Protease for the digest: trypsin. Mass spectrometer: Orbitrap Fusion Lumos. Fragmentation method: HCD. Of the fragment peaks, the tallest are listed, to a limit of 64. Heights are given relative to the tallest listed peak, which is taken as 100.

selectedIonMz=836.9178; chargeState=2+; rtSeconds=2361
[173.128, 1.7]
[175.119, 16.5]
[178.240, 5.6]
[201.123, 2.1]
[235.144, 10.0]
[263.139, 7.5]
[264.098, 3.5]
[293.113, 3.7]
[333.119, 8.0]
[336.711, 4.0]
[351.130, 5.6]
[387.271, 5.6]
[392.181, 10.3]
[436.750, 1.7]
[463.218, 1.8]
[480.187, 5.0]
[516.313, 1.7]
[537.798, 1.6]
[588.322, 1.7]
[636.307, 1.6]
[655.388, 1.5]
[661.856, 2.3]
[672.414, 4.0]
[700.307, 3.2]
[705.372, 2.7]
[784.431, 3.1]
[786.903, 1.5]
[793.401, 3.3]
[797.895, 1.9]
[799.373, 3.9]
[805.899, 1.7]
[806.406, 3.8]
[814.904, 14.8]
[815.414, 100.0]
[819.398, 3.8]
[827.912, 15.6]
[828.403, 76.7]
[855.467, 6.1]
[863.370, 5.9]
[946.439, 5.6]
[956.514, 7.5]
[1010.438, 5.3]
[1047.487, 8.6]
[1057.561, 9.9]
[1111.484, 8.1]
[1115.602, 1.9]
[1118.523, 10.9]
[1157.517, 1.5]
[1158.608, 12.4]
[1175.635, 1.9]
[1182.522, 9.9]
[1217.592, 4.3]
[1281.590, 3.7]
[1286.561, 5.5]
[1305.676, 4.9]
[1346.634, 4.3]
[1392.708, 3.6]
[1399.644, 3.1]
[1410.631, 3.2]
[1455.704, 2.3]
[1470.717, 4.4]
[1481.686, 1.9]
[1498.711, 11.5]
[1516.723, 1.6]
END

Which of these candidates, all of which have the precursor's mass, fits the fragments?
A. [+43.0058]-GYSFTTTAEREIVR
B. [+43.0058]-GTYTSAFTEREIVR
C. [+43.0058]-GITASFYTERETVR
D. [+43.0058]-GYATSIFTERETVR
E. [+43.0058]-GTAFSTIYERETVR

[+43.0058]-GYSFTTTAEREIVR, labeled A.

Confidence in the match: 85%
Ion assignments:
175.12  y1+
264.10  b2+
333.12  b3-H2O+
351.13  b3+
387.27  y3+
436.75  y7++
480.19  b4-H2O+
516.31  y4+
537.80  y9++
588.32  y10++
655.39  y5-NH3+
661.86  y11++
672.41  y5+
705.37  y12++
784.43  y6-NH3+
786.90  y13++
827.91  precursor-H2O++
828.40  precursor-NH3++
855.47  y7-NH3+
956.51  y8-NH3+
1057.56  y9-NH3+
1157.52  b10+
1158.61  y10-NH3+
1175.64  y10+
1286.56  b11+
1305.68  y11-NH3+
1392.71  y12-NH3+
1399.64  b12+
1470.72  a13+
1481.69  b13-NH3+
1498.71  b13+